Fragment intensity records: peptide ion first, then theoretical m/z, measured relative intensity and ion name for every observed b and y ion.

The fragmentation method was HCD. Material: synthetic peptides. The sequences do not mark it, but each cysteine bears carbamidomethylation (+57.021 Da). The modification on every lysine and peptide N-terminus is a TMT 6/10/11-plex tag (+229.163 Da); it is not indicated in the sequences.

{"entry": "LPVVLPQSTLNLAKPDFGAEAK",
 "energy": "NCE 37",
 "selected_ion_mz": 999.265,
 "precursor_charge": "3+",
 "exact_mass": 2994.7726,
 "ms2": [[343.254, 100, "b1"], [376.276, 17, "y1"], [440.307, 6, "b2"], [447.313, 19, "y2"], [539.375, 26, "b3"], [576.355, 7, "y3"], [638.444, 51, "b4"], [647.393, 3, "y4"], [704.414, 10, "y5"], [710.914, 11, "y9(2+)"], [746.432, 9, "y10(2+)"], [751.528, 53, "b5"], [802.974, 6, "y11(2+)"], [851.482, 33, "y6"], [859.996, 7, "y12(2+)"], [916.538, 5, "y13(2+)"], [966.509, 5, "y7"], [967.116, 18, "b14(2+)"], [976.639, 3, "b7"], [1010.578, 6, "y15(2+)"], [1063.562, 73, "y8"], [1073.156, 4, "b16(2+)"], [1074.607, 3, "y16(2+)"], [1123.133, 46, "y17(2+)"], [1146.690, 1, "b17(2+)"], [1164.719, 2, "b9"], [1179.675, 10, "y18(2+)"], [1229.209, 4, "y19(2+)"], [1275.241, 1, "b20(2+)"], [1277.803, 1, "b10"], [1278.744, 2, "y20(2+)"], [1327.270, 14, "y21(2+)"], [1391.846, 2, "b11"], [1420.820, 10, "y9"], [1491.857, 8, "y10"], [1504.930, 1, "b12"], [1575.967, 2, "b13"], [1604.941, 2, "y11"], [1718.984, 3, "y12"], [1832.068, 1, "y13"]]}

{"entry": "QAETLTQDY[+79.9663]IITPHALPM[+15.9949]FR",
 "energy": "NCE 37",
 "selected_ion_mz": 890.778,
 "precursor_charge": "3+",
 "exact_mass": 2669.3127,
 "ms2": [[120.081, 17, "imm F"], [175.119, 28, "y1"], [235.115, 53, "y3(2+)"], [322.187, 15, "y2"], [358.229, 27, "b1"], [429.266, 24, "b2"], [444.231, 46, "y7(2+)"], [492.758, 19, "y8(2+)"], [558.308, 53, "b3"], [566.276, 34, "y4"], [659.356, 88, "b4"], [679.360, 22, "y5"], [750.397, 31, "y6"], [772.440, 100, "b5"], [873.488, 62, "b6"], [887.456, 16, "y7"], [984.508, 46, "y8"], [1001.547, 24, "b7"], [1085.556, 13, "y9"], [1116.573, 46, "b8"], [1198.640, 8, "y10"], [1359.603, 22, "b9"], [1472.687, 11, "b10"]]}

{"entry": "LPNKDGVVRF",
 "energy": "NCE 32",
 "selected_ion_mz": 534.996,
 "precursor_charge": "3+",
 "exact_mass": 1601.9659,
 "ms2": [[343.254, 30, "b1"], [513.821, 80, "b5(2+)"], [542.332, 20, "b6(2+)"], [577.346, 50, "y5"], [591.866, 40, "b7(2+)"], [630.867, 100, "y9(2+)"], [641.400, 20, "b8(2+)"]]}

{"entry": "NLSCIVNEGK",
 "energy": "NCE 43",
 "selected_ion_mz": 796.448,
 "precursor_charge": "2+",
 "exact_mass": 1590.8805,
 "ms2": [[344.213, 100, "b1"], [376.276, 19, "y1"], [433.297, 49, "y2"], [457.297, 35, "b2"], [544.329, 35, "b3"], [562.340, 16, "y3"], [676.383, 48, "y4"], [704.360, 46, "b4"], [775.451, 16, "y5"], [817.444, 22, "b5"], [888.535, 8, "y6"], [916.512, 10, "b6"], [1030.555, 7, "b7"], [1048.566, 4, "y7"], [1135.598, 4, "y8"], [1159.598, 3, "b8"], [1216.619, 1, "b9"], [1248.682, 2, "y9"]]}

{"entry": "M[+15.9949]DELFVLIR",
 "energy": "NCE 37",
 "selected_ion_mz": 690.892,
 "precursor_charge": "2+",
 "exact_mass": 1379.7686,
 "ms2": [[175.119, 100, "y1"], [288.203, 13, "y2"], [401.287, 10, "y3"], [492.233, 6, "b2"], [500.355, 8, "y4"], [621.275, 6, "b3"], [647.424, 9, "y5"], [734.359, 17, "b4"], [760.508, 25, "y6"], [881.428, 20, "b5"], [889.551, 48, "y7"], [980.496, 20, "b6"], [1004.578, 39, "y8"], [1093.580, 8, "b7"]]}

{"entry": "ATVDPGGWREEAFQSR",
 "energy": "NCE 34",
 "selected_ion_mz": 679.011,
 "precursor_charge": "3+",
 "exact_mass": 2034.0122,
 "ms2": [[175.119, 4, "y1"], [301.207, 3, "b1"], [402.255, 3, "b2"], [501.323, 2, "b3"], [537.278, 1, "y4"], [608.315, 3, "y5"], [616.350, 58, "b4"], [710.342, 100, "y12(2+)"], [714.359, 1, "b11(2+)"], [737.358, 1, "y6"], [749.878, 1, "b12(2+)"], [866.400, 1, "y7"]]}